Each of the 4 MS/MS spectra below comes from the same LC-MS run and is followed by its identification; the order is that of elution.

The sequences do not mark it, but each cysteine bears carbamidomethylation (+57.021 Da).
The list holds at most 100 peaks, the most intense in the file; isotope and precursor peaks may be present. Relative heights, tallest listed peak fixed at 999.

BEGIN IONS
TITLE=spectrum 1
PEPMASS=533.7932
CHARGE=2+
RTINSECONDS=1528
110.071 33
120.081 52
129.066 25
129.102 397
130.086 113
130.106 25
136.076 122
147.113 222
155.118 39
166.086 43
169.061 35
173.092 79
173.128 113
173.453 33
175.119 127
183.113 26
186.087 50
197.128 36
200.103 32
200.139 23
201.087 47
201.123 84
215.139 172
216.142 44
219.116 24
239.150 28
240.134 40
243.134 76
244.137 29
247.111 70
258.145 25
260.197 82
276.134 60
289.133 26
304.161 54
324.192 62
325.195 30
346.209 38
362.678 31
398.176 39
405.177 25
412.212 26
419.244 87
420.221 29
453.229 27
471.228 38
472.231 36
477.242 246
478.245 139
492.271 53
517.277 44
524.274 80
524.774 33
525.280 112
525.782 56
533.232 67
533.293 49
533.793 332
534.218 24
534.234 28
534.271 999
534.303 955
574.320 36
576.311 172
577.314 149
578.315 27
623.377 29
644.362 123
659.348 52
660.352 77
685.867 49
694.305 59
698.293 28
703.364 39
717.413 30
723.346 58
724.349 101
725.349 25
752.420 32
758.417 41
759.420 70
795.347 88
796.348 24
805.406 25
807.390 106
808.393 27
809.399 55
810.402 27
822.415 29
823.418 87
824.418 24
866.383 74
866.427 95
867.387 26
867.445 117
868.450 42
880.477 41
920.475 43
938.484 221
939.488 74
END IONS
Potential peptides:
* KADESYLLK (99%)
Explained intensity: 26% | Cleavages seen: 7 of 8
Peak labels: y1-H2O = 129.102, prec(2+) = 533.793, y1 = 147.113, y8 = 938.484, imm Y = 136.076, y7 = 867.445, y1-NH3 = 130.086, prec-NH3(2+) = 525.280, b7 = 807.390, y2 = 260.197, y8 M+1 = 939.488, b6 = 694.305, prec-NH3(2+) M+1 = 525.782, b8 = 920.475, y7 M+1 = 868.450, y6 = 752.420, y5 = 623.377, b7 M+1 = 808.393, b2-NH3 = 183.113, y1-H2O M+1 = 130.106, b2 = 200.139
Likely co-fragmented peptide: EIVM[Oxidation]VGGSTR (2+, m/z 532.77): y1 = 175.119, b2 = 243.134, y4 = 420.221, y5 = 477.242, y6 = 576.311, y7 = 723.346, y8 = 822.415

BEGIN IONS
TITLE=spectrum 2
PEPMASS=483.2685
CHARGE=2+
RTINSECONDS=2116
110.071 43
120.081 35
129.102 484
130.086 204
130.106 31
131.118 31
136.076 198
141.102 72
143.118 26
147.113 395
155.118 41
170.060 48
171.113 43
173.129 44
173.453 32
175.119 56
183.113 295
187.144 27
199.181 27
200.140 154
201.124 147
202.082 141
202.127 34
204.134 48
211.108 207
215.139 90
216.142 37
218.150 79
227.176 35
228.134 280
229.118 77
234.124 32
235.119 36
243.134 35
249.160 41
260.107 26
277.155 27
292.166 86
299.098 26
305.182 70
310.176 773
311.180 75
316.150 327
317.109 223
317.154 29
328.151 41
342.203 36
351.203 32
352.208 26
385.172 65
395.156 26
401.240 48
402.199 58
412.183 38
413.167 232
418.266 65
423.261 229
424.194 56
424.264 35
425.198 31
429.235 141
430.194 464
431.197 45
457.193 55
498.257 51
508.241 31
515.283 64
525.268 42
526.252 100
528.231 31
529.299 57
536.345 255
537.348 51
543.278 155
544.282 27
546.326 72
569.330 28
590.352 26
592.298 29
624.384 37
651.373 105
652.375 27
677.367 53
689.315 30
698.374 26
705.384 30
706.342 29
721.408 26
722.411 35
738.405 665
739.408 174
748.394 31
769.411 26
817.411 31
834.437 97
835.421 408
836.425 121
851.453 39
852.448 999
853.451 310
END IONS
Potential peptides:
* INSDLIYK (99%)
Explained intensity: 79% | Cleavages seen: 7 of 7
Peak labels: y7 = 852.448, y2 = 310.176, y6 = 738.405, y1-H2O = 129.102, b4 = 430.194, y7-NH3 = 835.421, y1 = 147.113, SDL internal = 316.150, y7 M+1 = 853.451, b2 = 228.134, y4 = 536.345, b4-NH3 = 413.167, y3 = 423.261, NSD internal = 317.109, b2-NH3 = 211.108, y1-NH3 = 130.086, imm Y = 136.076, y6 M+1 = 739.408, b5 = 543.278, a2 = 200.140, DL-CO internal = 201.124, NS internal = 202.082, SDLI internal = 429.235, y7-NH3 M+1 = 836.425, y5 = 651.373, b5-NH3 = 526.252, y7-H2O = 834.437, y2-H2O = 292.166, DL internal = 229.118, y2 M+1 = 311.180, a5 = 515.283, a4 = 402.199, y4 M+1 = 537.348, b4 M+1 = 431.197, b5-H2O = 525.268, IY-CO internal = 249.160, b4-H2O = 412.183, DLI internal = 342.203, LI internal = 227.176, y3 M+1 = 424.264, DL-CO internal M+1 = 202.127, y1-H2O M+1 = 130.106, SDL internal M+1 = 317.154, y5 M+1 = 652.375, IY internal = 277.155, LI-CO internal = 199.181, b5 M+1 = 544.282, NSD-H2O internal = 299.098

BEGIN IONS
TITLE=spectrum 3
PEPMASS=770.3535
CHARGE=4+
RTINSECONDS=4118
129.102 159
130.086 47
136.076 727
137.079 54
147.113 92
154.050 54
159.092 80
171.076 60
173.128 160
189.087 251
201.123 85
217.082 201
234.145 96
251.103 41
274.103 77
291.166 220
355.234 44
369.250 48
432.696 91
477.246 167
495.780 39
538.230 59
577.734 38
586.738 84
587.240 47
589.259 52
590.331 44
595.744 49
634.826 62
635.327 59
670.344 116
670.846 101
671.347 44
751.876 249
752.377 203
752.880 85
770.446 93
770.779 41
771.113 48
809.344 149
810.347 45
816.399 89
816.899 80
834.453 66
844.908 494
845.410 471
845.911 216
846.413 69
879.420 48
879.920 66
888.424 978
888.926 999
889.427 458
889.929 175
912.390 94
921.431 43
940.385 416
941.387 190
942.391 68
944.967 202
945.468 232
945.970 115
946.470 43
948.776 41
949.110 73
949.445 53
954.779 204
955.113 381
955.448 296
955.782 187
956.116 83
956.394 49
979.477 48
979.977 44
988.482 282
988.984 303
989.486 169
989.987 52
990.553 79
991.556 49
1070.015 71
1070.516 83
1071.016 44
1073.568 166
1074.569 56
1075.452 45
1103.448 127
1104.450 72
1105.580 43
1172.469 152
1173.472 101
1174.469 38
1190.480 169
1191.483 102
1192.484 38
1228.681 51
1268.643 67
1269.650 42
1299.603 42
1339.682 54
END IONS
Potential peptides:
* SETDRYGMYSLSGEYAYDRPFLWGSK (99%)
Explained intensity: 91% | Cleavages seen: 20 of 25
Peak labels: y15(2+) M+1 = 888.926, y15(2+) = 888.424, imm Y = 136.076, y14(2+) = 844.908, y14(2+) M+1 = 845.410, y15(2+) M+2 = 889.427, b8 = 940.385, y24(3+) M+1 = 955.113, y17(2+) M+1 = 988.984, y24(3+) M+2 = 955.448, y17(2+) = 988.482, a2 = 189.087, y12(2+) = 751.876, y16(2+) M+1 = 945.468, y3 = 291.166, y14(2+) M+2 = 845.911, y24(3+) = 954.779, y12(2+) M+1 = 752.377, y16(2+) = 944.967, b2 = 217.082, b8 M+1 = 941.387, y24(3+) M+3 = 955.782, y15(2+) M+3 = 889.929, y17(2+) M+2 = 989.486, b10 = 1190.480, y4 = 477.246, SL-CO internal = 173.128, y1-H2O = 129.102, b10-H2O = 1172.469, b7 = 809.344, b9 = 1103.448, y11(2+) = 670.344, y16(2+) M+2 = 945.970, b10 M+1 = 1191.483, b10-H2O M+1 = 1173.472, y11(2+) M+1 = 670.846, y2 = 234.145, a8 = 912.390, y1 = 147.113, y13(2+) = 816.399, y12(2+) M+2 = 752.880, SL internal = 201.123, b10-H2O(2+) = 586.738, y18(2+) M+1 = 1070.516, y13(2+) M+1 = 816.899, imm W = 159.092, y8 = 990.553, SGE internal = 274.103, b9 M+1 = 1104.450, y18(2+) = 1070.015, y14(2+) M+3 = 846.413, b8 M+2 = 942.391, y10 = 1268.643, y7 = 834.453, y15-H2O(2+) M+1 = 879.920, y10(2+) = 634.826, y10(2+) M+1 = 635.327, y11 = 1339.682, imm Y M+1 = 137.079, b5 = 589.259, y17(2+) M+3 = 989.987, y8 M+1 = 991.556, b10(2+) = 595.744, y15-H2O(2+) = 879.420, y17-H2O(2+) = 979.477, b10-H2O(2+) M+1 = 587.240, y1-NH3 = 130.086, b7 M+1 = 810.347, a9 = 1075.452, y5 = 590.331, y17-H2O(2+) M+1 = 979.977, y11(2+) M+2 = 671.347, y18(2+) M+2 = 1071.016, y16(2+) M+3 = 946.470, y9 = 1105.580, y10 M+1 = 1269.650, YS internal = 251.103, y8(2+) = 495.780, b10-H2O M+2 = 1174.469, b10 M+2 = 1192.484

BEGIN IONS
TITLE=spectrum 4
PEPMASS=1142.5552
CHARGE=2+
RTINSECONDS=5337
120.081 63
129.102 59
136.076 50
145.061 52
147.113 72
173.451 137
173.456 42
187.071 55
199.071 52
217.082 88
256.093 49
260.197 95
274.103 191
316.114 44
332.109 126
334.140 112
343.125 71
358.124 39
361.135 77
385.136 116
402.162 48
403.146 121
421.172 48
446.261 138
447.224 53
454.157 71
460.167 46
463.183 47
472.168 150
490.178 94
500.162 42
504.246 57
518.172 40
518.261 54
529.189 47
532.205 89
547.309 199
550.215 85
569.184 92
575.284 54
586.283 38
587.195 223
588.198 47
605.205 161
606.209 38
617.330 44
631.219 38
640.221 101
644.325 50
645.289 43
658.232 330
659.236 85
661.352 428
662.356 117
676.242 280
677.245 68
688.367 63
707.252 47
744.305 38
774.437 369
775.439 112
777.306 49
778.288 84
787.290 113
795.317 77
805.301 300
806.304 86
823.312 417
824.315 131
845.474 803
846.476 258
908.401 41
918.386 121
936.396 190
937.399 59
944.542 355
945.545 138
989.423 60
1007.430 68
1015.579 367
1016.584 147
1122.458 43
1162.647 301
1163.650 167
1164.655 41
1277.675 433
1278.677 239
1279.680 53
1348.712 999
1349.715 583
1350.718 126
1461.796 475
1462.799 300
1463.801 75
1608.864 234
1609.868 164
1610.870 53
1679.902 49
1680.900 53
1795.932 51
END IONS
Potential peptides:
* SGESEDAFIADFAVALNTGEIK (99%)
Explained intensity: 87% | Cleavages seen: 19 of 21
Peak labels: y13 = 1348.712, y8 = 845.474, y13 M+1 = 1349.715, y14 = 1461.796, y12 = 1277.675, y6 = 661.352, b8 = 823.312, y7 = 774.437, y10 = 1015.579, y9 = 944.542, b7-H2O = 658.232, y11 = 1162.647, b8-H2O = 805.301, y14 M+1 = 1462.799, b7 = 676.242, y8 M+1 = 846.476, y12 M+1 = 1278.677, y15 = 1608.864, b6-H2O = 587.195, y5 = 547.309, b3 = 274.103, b9 = 936.396, y11 M+1 = 1163.650, y15 M+1 = 1609.868, b6 = 605.205, b5-H2O = 472.168, y10 M+1 = 1016.584, y9 M+1 = 945.545, y4 = 446.261, b8 M+1 = 824.315, SED internal = 332.109, y13 M+2 = 1350.718, GESE internal = 403.146, b9-H2O = 918.386, y6 M+1 = 662.356, DAF internal = 334.140, y7 M+1 = 775.439, y2 = 260.197, b5 = 490.178, ES internal = 217.082, b8-H2O M+1 = 806.304, b7-H2O M+1 = 659.236, a8 = 795.317, b4 = 361.135, y14 M+2 = 1463.801, y1 = 147.113, b4-H2O = 343.125, b7 M+1 = 677.245, b10 = 1007.430, imm F = 120.081, b10-H2O = 989.423, b9 M+1 = 937.399, y1-H2O = 129.102, GE internal = 187.071, DAFI internal = 447.224, y16 M+1 = 1680.900, y12 M+2 = 1279.680, y15 M+2 = 1610.870, ES-H2O internal = 199.071, b2 = 145.061, y6-NH3 = 644.325, b3-H2O = 256.093, y16 = 1679.902, NTGE internal = 402.162, b6-H2O M+1 = 588.198, EDAF internal = 463.183, EDA internal = 316.114, b11 = 1122.458, a9 = 908.401, y11 M+2 = 1164.655, b6 M+1 = 606.209

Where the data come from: The study covers Sulfurospirillum multivorans and Sulfurospirillum cavolei NBRC 109482. Sample conditions: material: cells; extract: crude extract, short SDS gel cleanup. Protease: trypsin. The spectra come from Orbitrap Fusion, and fragmentation was by HCD.